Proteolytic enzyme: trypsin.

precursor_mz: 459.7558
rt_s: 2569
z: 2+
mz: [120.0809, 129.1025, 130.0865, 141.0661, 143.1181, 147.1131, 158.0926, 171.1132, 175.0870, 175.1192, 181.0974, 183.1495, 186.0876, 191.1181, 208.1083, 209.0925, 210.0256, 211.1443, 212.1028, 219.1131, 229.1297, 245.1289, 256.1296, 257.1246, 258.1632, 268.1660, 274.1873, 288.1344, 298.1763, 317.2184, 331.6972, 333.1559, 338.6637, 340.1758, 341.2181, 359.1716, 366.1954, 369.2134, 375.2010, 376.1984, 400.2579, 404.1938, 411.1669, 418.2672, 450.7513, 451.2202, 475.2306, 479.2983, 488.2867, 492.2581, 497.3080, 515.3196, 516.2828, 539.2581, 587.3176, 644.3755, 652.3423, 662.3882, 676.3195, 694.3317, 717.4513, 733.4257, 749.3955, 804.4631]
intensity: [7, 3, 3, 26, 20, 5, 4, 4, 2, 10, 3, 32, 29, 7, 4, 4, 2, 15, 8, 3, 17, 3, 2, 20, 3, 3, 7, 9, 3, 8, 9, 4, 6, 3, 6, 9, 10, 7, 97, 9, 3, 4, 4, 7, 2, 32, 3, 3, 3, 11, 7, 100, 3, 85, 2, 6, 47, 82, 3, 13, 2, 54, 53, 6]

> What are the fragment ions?
Imm-F	120.0809
y1-H2O	129.1025
y1-NH3	130.0865
y1	147.1131
a3	158.0926
b3	186.0876
a4	229.1297
internal PTG	256.1296
b4	257.1246
y5 2+	258.1632
y3	317.2184
y6 2+	331.6972
internal PTGL	369.2134
a5	376.1984
y4-H2O	400.2579
b5	404.1938
y4	418.2672
precursor-H2O 2+	450.7513
y5-H2O	497.3080
y5	515.3196
y6-H2O	644.3755
y6	662.3882
y7	733.4257
y8	804.4631

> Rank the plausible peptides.
GGAAFPTGLK [0.99]

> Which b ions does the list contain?
b3, b4 and b5.

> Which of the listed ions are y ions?
y1, y3, y4, y5, y6, y7 and y8.

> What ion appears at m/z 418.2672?
m/z 418.2672 is identified as y4, representing the last 4 residues (TGLK), charge 1+.